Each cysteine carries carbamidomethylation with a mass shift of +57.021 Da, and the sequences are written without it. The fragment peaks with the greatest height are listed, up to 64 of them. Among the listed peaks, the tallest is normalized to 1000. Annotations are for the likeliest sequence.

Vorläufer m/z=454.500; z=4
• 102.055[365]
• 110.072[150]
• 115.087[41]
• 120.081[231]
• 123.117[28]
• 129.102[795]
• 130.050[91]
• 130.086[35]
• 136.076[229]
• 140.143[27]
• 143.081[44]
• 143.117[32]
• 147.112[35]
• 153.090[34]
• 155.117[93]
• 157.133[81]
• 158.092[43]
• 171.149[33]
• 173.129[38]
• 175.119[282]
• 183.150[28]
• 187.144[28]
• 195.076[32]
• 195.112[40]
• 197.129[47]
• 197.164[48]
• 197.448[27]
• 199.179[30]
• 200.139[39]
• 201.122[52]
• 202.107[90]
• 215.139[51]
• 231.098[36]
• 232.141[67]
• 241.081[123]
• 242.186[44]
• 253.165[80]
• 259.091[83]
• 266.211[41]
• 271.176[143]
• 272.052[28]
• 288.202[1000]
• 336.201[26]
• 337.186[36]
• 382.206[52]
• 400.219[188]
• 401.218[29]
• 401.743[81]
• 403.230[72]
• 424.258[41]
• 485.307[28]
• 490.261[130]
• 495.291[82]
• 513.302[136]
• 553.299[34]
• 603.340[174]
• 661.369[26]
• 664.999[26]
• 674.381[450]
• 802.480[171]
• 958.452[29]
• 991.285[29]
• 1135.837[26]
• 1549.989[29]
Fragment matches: 175.119 [y1 +R]; 288.202 [y2 +L]; 403.230 [y3 +D]; 490.261 [y4 +S]; 603.340 [y5 +L]; 674.381 [y6 +A]; 802.480 [y7 +K]; 401.743 [y7²⁺]; 200.139 [b2 +KA]; 271.176 [b3 +A]; 400.219 [b4 +E]; 513.302 [b5 +L]; 158.092 [y1-NH3]; 253.165 [b3-H2O]; 382.206 [b4-H2O]; 495.291 [b5-H2O]; 485.307 [a5]; 115.087 [int. AA-CO]; 143.081 [int. AA]; 173.129 [int. LS-CO]; 201.122 [int. LS]; 231.098 [int. EE-CO]; 241.081 [int. EE-H2O]; 242.186 [int. LK]; 259.091 [int. EE]; 102.055 [Imm-E]
Putative IDs: {"KAAELEEELKALSDLR": "secure"}
Mods: none; Molecular formula: C78H135N21O28; Monoisotopic mass: 1813.9785 Da; Intensity explained: 59%; Source protein: Protein phosphatase 1 regulatory subunit 12C (PPP1R12C, Q9BZL4); Protein positions: 745-760; Species: Homo sapiens; Precursor neutral mass: 1813.971 Da; Order taken from the database: K1-A2, E6-L9

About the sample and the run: Sample from Homo sapiens. The digesting enzyme was trypsin. The technique used to fragment the peptides was HCD.